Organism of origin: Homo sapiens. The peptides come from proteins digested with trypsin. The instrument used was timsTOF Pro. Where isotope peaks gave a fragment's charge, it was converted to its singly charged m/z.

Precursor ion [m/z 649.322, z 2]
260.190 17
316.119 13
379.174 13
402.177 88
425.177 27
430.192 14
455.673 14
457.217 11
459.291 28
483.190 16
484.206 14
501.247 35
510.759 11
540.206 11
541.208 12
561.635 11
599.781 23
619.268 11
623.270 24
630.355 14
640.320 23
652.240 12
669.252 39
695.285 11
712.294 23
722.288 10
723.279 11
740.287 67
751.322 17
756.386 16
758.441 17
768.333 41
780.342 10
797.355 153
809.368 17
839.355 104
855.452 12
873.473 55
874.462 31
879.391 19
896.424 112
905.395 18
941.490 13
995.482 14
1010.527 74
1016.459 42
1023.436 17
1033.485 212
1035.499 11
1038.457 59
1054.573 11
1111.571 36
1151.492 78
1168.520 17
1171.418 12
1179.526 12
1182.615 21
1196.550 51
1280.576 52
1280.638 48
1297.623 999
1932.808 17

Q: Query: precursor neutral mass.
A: Computed: 1296.629 Da. Method: (m/z − 1.00728) × 2.

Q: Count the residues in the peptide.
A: A total of 12 residues.

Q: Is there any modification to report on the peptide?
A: None to report.

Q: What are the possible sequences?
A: DATHDEAVQALK
Est. probability: 99%
Not ruled out: -

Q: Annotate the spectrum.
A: y4 459.291 | y7 +EAV 758.441 | y8 +D 873.473 | y9 +H 1010.527 | y10 +T 1111.571 | y11 +A 1182.615 | b4 425.177 | b5 +D 540.206 | b6 +E 669.252 | b7 +A 740.287 | b8 +V 839.355 | b9^2+ +Q 484.206 | b10 +A 1038.457 | y8-H2O 855.452 | b7-H2O 722.288 | a7 712.294 | prec-H2O^2+ 640.320

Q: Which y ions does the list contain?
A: y4, y7, y8, y9, y10 and y11.

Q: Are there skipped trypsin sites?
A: It has none.